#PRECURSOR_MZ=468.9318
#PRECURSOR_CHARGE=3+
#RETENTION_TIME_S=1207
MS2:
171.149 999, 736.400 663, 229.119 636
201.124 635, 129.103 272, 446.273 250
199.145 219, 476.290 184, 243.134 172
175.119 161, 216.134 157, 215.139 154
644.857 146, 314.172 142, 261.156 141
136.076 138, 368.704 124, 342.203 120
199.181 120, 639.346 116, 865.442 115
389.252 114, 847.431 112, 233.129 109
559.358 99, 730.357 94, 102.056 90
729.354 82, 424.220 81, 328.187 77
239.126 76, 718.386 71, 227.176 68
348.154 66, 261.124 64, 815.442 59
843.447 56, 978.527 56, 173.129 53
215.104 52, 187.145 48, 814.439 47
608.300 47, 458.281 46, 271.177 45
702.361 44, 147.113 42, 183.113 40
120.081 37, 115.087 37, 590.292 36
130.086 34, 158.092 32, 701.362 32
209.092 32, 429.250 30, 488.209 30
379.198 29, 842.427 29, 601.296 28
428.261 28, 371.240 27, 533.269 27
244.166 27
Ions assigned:
147.113: y1
261.156: y3
389.252: y4
639.346: y6
736.400: y7
368.704: y7++
865.442: y8
978.527: y9
199.145: b2
314.172: b3
129.103: y1-H2O
130.086: y1-NH3
371.240: y4-H2O
718.386: y7-H2O
847.431: y8-H2O
424.220: y8-H2O++
171.149: a2
199.181: int LL-CO
215.104: int VD
215.139: int LE-CO
216.134: int SK
227.176: int LL
229.119: int DL
233.129: int PY-CO
243.134: int LE
261.124: int PY
328.187: int VDL
342.203: int DLL
348.154: int PYS
379.198: int YSK
533.269: int PYSKG
590.292: int PYSKGG
102.056: imm. E
136.076: imm. Y
Peptide: VVDLLEPYSKGGK 99%
Modifications: none
Error: +5.4 ppm
Share of listed intensity explained: 68%
Cleavages seen: 9 of 12
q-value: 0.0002
Protein: ATP synthase subunit beta (atpD, A0A0K2G7Z8)
Species: Nitrospira moscoviensis
Neutral mass: 1403.774 Da
Stretches of unproven order: Y8-S9
Probably co-isolated: LSERDQLIGTLR (3+), giving y1 175.119, b2 201.124, y4 446.273, y5 559.358, b5 601.296, b6 729.354

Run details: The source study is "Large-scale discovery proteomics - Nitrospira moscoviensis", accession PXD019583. The sample is from Nitrospira moscoviensis. Recorded for this sample: strain: M-1; genome: NZ_CP011801.1; material: cells; medium: NOB mineral salts medium with nitrite; setting: membrane bioreactor, steady state; extract: membrane protein fraction (DDM solubilised). The peptides result from digestion with trypsin. Mass spectrometer: Q Exactive.